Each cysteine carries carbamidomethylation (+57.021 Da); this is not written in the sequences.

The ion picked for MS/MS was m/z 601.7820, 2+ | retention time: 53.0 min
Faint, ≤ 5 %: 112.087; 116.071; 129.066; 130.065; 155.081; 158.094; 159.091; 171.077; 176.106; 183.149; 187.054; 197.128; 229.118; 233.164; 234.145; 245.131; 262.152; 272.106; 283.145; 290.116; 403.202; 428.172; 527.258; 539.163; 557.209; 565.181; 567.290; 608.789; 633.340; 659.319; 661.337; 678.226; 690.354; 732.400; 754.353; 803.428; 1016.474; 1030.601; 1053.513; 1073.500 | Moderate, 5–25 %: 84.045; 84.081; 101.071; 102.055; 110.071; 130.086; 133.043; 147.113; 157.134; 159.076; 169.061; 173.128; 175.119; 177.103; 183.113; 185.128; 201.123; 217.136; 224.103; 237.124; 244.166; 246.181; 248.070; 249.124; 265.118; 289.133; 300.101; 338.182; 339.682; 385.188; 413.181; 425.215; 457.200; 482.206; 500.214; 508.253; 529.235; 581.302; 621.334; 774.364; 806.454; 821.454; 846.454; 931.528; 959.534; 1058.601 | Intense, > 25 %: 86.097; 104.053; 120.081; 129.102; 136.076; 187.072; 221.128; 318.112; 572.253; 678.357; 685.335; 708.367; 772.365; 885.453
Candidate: EGMLSIM(+15.99)SYR - 99%
PTMs: oxidation on M7
Elemental formula: C50H83N13O17S2
Monoisotopic mass: 1201.5471 Da
Error: +1.9 ppm
Intensity explained: 57%
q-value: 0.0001
Measured neutral mass: 1201.549 Da
Residues whose order the peaks leave open: E1-G2
Assigned peaks: 86.097: Imm-L/I; 772.365: y6; 708.367: y6-CH4SO; 136.076: Imm-Y; 104.053: Imm-M; 187.072: b2; 318.112: b3; 572.253: y4; 885.453: y7; 685.335: y5; 821.454: y7-CH4SO; 300.101: b3-H2O; 621.334: y5-CH4SO; 175.119: y1; 425.215: y3; 84.045: Imm-E-H2O; 169.061: b2-H2O; 508.253: y4-CH4SO; 201.123: int(LS); 102.055: a1; 217.136: int(ML-CO); 173.128: int(LS-CO); 413.181: b4-H2O; 183.113: int(LS-H2O); 500.214: b5-H2O; 338.182: y2; 159.076: a2; 290.116: a3; 158.094: y1-NH3; 245.131: int(ML); 754.353: y6-H2O; 112.087: Imm-R-NH3

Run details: The sample material stems from Homo sapiens. Conditions of this sample: material: depleted plasma; treatment: adalimumab; clinical group: axial spondyloarthritis, responder. Protease for the digest: trypsin. The instrument was Q Exactive HF.